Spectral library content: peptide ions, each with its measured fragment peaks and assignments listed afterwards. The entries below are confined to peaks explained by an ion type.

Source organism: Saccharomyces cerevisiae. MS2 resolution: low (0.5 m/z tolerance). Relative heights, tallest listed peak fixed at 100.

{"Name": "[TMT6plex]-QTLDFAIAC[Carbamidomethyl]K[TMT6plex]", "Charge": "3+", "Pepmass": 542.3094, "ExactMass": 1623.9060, "mz": [509.9,536.3,453.3,607.3,905.5,376.2,304.1,360.8,625.4,268.6,1018.5,906.5,417.7,608.4,537.3,720.4,834.5,687.4,377.2,1089.5,1019.6,1090.7], "intensity": [100,63,55,46,42,26,14,12,12,9,8,8,8,7,5,5,5,3,3,2,2,1], "label": ["b7++","y2","b6++","y3","b6","y1","y3++","y4++","b9++ or y9-H2O++","y2++","b7","b6 iso1","b5++","y3 iso1","y2 iso1","y4","b5","b4","y1 iso1","b8","b7 iso1","b8 iso1"]}
Confidence: near certain

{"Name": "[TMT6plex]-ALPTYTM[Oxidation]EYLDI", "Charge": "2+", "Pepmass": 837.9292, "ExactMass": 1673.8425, "mz": [414.2,775.4,1152.6,1261.6,1315.6,876.6,900.3,799.4,612.3,1063.4,360.3,523.2,301.2,1543.6,1064.4,652.3,800.4], "intensity": [100,86,60,42,40,34,32,29,29,21,17,17,13,13,12,12,11], "label": ["b2","b5","b8","y10","b9","b6","y7","y6","b4","y8","y3","y4","b1","b11","y8 iso1","y5","y6 iso1"]}
Confidence: near certain